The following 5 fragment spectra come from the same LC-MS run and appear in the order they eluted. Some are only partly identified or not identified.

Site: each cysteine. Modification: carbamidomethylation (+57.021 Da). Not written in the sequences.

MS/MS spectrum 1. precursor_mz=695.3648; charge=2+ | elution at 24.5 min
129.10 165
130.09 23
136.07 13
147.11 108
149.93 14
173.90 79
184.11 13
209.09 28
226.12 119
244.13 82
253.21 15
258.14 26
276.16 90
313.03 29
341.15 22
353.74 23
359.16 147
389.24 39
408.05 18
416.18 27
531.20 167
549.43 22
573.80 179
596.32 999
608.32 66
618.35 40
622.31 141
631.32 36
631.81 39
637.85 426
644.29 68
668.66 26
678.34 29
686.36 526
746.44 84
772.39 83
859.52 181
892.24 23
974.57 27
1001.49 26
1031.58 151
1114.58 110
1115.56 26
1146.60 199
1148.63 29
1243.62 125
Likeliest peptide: DKDGDLKTQIEK - 99%
Backbone bonds with an ion: 10 of 11
Marked peaks:
| m/z | ion |
|---|---|
| 147.11 | y1+ |
| 276.16 | y2+ |
| 389.24 | y3+ |
| 618.35 | y5+ |
| 746.44 | y6+ |
| 859.52 | y7+ |
| 1031.58 | y9+ |
| 1146.60 | y10+ |
| 573.80 | y10++ |
| 637.85 | y11++ |
| 244.13 | b2+ |
| 359.16 | b3+ |
| 416.18 | b4+ |
| 531.20 | b5+ |
| 644.29 | b6+ |
| 772.39 | b7+ |
| 1001.49 | b9+ |
| 1114.58 | b10+ |
| 1243.62 | b11+ |
| 622.31 | b11++ |
| 129.10 | y1-H2O+ |
| 130.09 | y1-NH3+ |
| 258.14 | y2-H2O+ |
| 226.12 | b2-H2O+ |
| 341.15 | b3-H2O+ |
| 686.36 | p-H2O++ |

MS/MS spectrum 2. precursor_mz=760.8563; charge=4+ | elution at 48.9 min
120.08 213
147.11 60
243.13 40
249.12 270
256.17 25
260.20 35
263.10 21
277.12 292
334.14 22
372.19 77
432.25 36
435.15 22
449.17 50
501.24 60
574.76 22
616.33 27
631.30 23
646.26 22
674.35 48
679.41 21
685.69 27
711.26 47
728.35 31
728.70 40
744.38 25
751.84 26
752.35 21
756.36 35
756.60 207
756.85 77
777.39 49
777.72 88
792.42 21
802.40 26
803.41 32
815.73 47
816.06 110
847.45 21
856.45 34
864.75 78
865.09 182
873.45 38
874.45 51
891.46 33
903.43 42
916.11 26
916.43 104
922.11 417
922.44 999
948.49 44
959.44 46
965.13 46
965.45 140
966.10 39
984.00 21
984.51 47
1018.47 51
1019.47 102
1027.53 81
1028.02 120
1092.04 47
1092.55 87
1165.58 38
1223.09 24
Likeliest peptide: FEGDFDFESANAQFNREELDKEFKK - 99%
Backbone bonds with an ion: 12 of 24
Marked peaks:
| m/z | ion |
|---|---|
| 147.11 | y1+ |
| 679.41 | y5+ |
| 891.46 | y14++ |
| 948.49 | y15++ |
| 984.00 | y16++ |
| 1027.53 | y17++ |
| 1092.04 | y18++ |
| 1165.58 | y19++ |
| 777.39 | y19+++ |
| 1223.09 | y20++ |
| 815.73 | y20+++ |
| 864.75 | y21+++ |
| 922.11 | y23+++ |
| 277.12 | b2+ |
| 334.14 | b3+ |
| 449.17 | b4+ |
| 711.26 | b6+ |
| 249.12 | a2+ |
| 756.60 | p-NH3++++ |
| 243.13 | int. EL |
| 263.10 | int. DF |
| 435.15 | int. GDFD |
| 120.08 | imm F |
| 777.72 | y19+++ isotope |
| 816.06 | y20+++ isotope |
| 865.09 | y21+++ isotope |
| 922.44 | y23+++ isotope |
| 1028.02 | y17++ isotope |
| 1092.55 | y18++ isotope |

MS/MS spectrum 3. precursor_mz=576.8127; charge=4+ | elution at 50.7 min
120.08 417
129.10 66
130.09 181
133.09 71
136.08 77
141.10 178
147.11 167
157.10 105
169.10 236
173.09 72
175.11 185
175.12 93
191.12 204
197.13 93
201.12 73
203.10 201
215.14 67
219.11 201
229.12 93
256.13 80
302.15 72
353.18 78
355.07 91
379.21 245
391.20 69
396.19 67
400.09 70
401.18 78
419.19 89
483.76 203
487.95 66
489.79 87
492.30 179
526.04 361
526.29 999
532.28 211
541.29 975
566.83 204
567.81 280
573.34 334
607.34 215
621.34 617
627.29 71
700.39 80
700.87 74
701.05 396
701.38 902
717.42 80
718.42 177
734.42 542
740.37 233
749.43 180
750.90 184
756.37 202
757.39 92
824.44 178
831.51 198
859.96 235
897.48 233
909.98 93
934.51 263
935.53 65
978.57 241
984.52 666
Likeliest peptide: (+42.01)-IQIGTQAIERAPSYIEIFGR - 90%
Backbone bonds with an ion: 8 of 19
Marked peaks:
| m/z | ion |
|---|---|
| 175.12 | y1+ |
| 379.21 | y3+ |
| 492.30 | y4+ |
| 621.34 | y5+ |
| 734.42 | y6+ |
| 897.48 | y7+ |
| 984.52 | y8+ |
| 541.29 | y9++ |
| 483.76 | y8-H2O++ |
| 532.28 | y9-H2O++ |
| 256.13 | int. APS |
| 419.19 | int. APSY |
| 120.08 | imm F |
| 136.08 | imm Y |

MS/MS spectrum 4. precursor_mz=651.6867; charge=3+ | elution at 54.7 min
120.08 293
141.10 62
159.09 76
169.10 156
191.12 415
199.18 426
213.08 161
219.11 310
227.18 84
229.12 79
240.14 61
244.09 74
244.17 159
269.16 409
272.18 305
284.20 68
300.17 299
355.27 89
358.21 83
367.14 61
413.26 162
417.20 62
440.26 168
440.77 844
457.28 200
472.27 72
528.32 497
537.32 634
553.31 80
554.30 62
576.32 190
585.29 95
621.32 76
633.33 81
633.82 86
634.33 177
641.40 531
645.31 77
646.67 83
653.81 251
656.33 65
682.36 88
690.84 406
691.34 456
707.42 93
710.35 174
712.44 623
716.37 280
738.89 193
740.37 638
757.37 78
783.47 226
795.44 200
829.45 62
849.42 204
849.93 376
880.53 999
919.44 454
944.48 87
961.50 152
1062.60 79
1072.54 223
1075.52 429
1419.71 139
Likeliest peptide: WLISTDLDQPAAIAVNPK at M+1 - 85%; alternatively another sequence or form - 15%
Backbone bonds with an ion: 12 of 17
Marked peaks:
| m/z | ion |
|---|---|
| 244.17 | y2+ |
| 358.21 | y3+ |
| 457.28 | y4+ |
| 528.32 | y5+ |
| 641.40 | y6+ |
| 712.44 | y7+ |
| 783.47 | y8+ |
| 880.53 | y9+ |
| 440.77 | y9++ |
| 300.17 | b2+ |
| 413.26 | b3+ |
| 829.45 | b7+ |
| 944.48 | b8+ |
| 1072.54 | b9+ |
| 272.18 | a2+ |
| 240.14 | int. PAA |
| 284.20 | int. IAV |
| 417.20 | int. ISTD |
| 159.09 | imm W |

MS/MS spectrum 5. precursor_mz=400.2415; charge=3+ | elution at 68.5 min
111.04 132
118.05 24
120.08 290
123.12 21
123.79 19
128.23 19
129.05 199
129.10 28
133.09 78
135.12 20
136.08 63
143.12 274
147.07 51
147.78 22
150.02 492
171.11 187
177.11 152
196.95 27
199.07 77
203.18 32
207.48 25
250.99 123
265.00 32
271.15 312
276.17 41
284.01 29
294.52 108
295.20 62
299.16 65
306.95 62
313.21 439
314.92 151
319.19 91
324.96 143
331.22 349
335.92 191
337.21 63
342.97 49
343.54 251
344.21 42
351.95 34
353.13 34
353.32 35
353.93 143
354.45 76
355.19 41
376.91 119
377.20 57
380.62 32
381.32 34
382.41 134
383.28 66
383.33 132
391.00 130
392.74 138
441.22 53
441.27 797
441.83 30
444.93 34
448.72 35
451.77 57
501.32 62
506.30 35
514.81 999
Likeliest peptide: not identified

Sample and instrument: Organism: Homo sapiens. Peptides were generated by digestion with trypsin. Fragmentation type: HCD.